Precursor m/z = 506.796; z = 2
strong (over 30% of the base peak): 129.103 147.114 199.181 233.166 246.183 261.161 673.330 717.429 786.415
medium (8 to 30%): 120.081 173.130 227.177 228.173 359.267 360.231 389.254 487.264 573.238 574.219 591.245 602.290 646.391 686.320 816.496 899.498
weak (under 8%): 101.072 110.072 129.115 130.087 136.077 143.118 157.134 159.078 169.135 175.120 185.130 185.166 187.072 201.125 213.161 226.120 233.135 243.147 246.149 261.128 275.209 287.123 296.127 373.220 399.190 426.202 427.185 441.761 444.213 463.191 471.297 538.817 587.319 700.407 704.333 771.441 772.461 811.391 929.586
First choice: LLLADNPTR
Match probability: 99%
Mods: none
Matched intensity: 27%
Bond coverage: 7 of 8
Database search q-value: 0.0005
Measured neutral mass: 1011.577 Da
Ion assignments:
ion	m/z
imm(R)	129.115
y1	175.120
a2	199.181
b2	227.177
y3	373.220
y4	487.264
y5	602.290
y6	673.330
y7	786.415
y8	899.498
Likely interfering peptide: QSDLM[Oxidation]IVAGTVNKK, 3+, precursor 507.28. Ions: y1 147.114, y2 275.209, y3 389.254, b4 444.213, b5 591.245, y6 646.391, b6 704.333, y7 717.429, y8 816.496, y9 929.586

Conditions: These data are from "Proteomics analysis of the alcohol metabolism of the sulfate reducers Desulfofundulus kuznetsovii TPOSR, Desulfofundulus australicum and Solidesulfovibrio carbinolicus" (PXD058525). Sample conditions: material: cells; genotype: wild type; treatment: electron donor: methanol; dose: 20 mM; medium: sulfate basal medium with cobalt and vitamin B12; time: mid-exponential phase. Enzyme used for proteolysis: trypsin. Recorded with HCD fragmentation (instrument: Orbitrap Exploris 480).